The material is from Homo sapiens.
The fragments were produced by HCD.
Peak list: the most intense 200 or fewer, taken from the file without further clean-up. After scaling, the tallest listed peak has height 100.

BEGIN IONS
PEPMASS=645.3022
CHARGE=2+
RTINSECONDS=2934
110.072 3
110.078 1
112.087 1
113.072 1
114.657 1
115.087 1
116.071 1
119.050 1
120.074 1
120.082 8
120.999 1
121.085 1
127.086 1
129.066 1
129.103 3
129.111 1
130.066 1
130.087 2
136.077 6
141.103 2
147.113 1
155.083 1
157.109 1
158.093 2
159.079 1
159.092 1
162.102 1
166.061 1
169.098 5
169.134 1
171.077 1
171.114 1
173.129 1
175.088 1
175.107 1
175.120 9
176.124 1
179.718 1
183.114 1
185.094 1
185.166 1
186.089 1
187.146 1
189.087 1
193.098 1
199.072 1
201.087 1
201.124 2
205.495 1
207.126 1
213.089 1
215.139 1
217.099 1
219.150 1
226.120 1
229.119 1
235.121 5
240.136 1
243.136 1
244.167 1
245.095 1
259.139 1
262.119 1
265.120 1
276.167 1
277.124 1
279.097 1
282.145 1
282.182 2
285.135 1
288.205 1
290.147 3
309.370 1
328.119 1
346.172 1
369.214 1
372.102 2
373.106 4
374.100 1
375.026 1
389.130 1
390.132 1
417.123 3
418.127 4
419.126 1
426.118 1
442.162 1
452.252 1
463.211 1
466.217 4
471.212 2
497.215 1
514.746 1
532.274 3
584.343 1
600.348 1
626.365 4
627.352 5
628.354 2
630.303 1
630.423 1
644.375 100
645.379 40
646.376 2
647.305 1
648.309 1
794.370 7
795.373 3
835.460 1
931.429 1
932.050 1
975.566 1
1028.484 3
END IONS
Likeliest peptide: FNPHFDLEDR (high, 99%)
Modifications: none; Chemical formula: C58H80N16O18; Calculated monoisotopic mass: 1288.5836 Da; Explained intensity: 18%; Precursor neutral mass: 1288.590 Da; Residues whose order the peaks leave open: F1-N2, L7-E8
Explained peaks: 175.120 -> y1, 120.082 -> imm(F), 794.370 -> y6, 466.217 -> y7 2+, 532.274 -> y4, 110.072 -> imm(H), 290.147 -> y2, 1028.484 -> y8, 795.373 -> y6 isotope, 158.093 -> y1-NH3, 262.119 -> b2, 514.746 -> y8 2+, 647.305 -> y5, 931.429 -> y7, 648.309 -> y5 isotope, 497.215 -> internal-PHFD, 245.095 -> b2-NH3, 157.109 -> y1-H2O, 176.124 -> y1 isotope, 121.085 -> imm(F) isotope, 112.087 -> imm(R-NH3)